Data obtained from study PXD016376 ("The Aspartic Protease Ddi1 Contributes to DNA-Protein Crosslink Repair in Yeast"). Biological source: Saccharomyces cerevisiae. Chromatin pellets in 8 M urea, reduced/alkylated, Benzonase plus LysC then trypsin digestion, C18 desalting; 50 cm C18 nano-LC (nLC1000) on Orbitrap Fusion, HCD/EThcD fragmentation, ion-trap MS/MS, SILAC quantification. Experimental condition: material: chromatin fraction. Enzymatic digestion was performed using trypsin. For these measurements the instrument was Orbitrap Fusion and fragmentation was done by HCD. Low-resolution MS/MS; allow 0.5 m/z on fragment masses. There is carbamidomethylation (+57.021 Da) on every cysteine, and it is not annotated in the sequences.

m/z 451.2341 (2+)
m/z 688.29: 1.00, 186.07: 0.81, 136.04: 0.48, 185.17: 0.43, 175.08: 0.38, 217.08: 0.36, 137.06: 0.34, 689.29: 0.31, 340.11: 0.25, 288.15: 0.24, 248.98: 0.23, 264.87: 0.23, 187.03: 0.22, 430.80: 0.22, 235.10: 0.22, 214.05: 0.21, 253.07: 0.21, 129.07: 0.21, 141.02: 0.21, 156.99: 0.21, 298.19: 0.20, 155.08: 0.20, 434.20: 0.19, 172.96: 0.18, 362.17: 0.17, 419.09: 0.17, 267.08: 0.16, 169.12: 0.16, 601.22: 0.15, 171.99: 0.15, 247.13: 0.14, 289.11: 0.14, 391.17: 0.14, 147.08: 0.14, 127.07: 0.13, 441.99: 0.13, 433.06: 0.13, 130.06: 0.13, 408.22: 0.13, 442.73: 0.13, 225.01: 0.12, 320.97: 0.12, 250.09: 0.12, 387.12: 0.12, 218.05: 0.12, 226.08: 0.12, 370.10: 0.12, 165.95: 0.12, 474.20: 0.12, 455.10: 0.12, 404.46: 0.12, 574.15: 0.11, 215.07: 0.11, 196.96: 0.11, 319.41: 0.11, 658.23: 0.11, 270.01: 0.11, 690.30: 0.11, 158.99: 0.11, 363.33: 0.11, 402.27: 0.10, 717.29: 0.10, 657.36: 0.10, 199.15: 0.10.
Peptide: NVSSSEIR[Label:13C(6)15N(4)], 95%
Modifications: a heavy SILAC label on R8
Monoisotopic mass: 900.4540 Da
Precursor mass error: -0.4 ppm
Source protein: Nicotinamide mononucleotide adenylyltransferase (POF1, P25576)
Residues: 220-227
Order not fixed by the main ion series: N1-V2, S4-E6
Fragment annotation: 688.29 -> y6, 186.07 -> a2, 185.17 -> y1, 689.29 -> y6 13C, 214.05 -> b2, 298.19 -> y2, 601.22 -> y5, 370.10 -> b4-18, 196.96 -> b2-17, 717.29 -> b7